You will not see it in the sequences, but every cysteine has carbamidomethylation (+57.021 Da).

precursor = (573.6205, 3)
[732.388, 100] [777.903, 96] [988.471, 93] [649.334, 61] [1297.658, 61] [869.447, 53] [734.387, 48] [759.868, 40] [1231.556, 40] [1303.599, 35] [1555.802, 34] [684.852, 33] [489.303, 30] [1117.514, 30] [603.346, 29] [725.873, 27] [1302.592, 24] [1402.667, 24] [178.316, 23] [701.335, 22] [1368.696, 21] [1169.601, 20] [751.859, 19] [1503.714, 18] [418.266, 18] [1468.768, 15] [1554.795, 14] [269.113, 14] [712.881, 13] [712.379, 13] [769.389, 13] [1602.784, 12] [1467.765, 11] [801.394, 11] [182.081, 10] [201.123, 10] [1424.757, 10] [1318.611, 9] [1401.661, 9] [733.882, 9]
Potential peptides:
1. TVTVANEHRGSQAVSY (99%)
Mods: none | Calculated monoisotopic mass: 1717.8384 Da | Error: +0.8 ppm | Cleavages seen: 13 of 15 | From protein: IgGFc-binding protein (FCGBP, Q9Y6R7) | Organism: Homo sapiens | Residues the ladder does not order: R9-S11
Fragment assignments: 182.08 y1, 201.12 b2, 269.11 y2, 418.27 c4, 489.30 c5, 603.35 c6, 649.33 c12²⁺, 684.85 c13²⁺, 701.34 z13²⁺, 725.87 b14²⁺, 732.39 c7, 734.39 c14²⁺, 751.86 z14²⁺, 759.87 y14²⁺, 769.39 b15²⁺, 777.90 c15²⁺, 801.39 z15²⁺, 869.45 c8, 988.47 z9, 1117.51 z10, 1169.60 c11, 1231.56 z11, 1297.66 c12, 1302.59 z12, 1303.60 z12+H, 1318.61 y12, 1368.70 c13, 1401.66 z13, 1402.67 z13+H, 1467.77 c14, 1468.77 c14+i, 1503.71 z14+H, 1554.80 c15, 1602.78 z15+H

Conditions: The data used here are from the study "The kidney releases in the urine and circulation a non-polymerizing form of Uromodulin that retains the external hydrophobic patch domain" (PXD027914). The material is from Homo sapiens. The sample: method: Orbitrap Fusion Lumos, chymotrypsin digest, EThcD. The proteins had been digested by chymotrypsin. The technique used to fragment the peptides was EThcD.